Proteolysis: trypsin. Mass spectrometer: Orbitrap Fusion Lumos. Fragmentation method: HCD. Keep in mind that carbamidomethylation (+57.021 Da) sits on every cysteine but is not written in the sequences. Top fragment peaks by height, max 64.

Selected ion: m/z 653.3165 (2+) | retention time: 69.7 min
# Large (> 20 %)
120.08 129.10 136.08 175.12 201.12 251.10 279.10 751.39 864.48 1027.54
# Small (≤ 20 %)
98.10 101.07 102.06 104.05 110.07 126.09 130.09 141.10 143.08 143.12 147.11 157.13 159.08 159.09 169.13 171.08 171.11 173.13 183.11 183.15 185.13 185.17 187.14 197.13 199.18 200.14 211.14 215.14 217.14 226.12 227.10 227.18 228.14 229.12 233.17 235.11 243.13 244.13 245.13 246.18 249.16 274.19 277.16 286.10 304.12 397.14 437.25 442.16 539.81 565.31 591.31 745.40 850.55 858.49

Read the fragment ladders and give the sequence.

A neutral mass of 1304.618 Da follows from the precursor at m/z 653.3165 with charge 2+.

y series, C-terminal end first, starting from the mass of water plus a proton (19.018):
y1 175.12: +156.10 = R
y2 274.19: +99.07 = V
y3 437.25: +163.06 = Y
y4 565.31: +128.06 = Q
y5 751.39: +186.08 = W
y6 864.48: +113.09 = L/I
y7 1027.54: +163.06 = Y
Subtract the last y ion from the whole peptide (MH+): 278.09 = possibly D + Y, or M + M(+15.99)

Stepping through the b ions from the N-terminus, beginning from a proton (1.007):
b2 279.10: +278.09 = possibly D + Y, or F + M, or M + M(+15.99)
b3 442.16: +163.06 = Y

That gives {278.09}YLWQYVR; these steps do not settle the rest. Read L as L or I.

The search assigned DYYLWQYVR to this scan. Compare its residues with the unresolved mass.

278.09: DY, 278.090 by calculation
Its calculated mass is 1304.619 Da, and the precursor gives 1304.618.

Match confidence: 0.99
Explained peaks: 101.07: imm Q, 136.08: imm Y, 159.09: imm W, 175.12: y1, 249.16: YL-CO internal, 251.10: a2, 274.19: y2, 277.16: YL internal, 279.10: b2, 437.25: y3, 442.16: b3, 565.31: y4, 751.39: y5, 864.48: y6, 1027.54: y7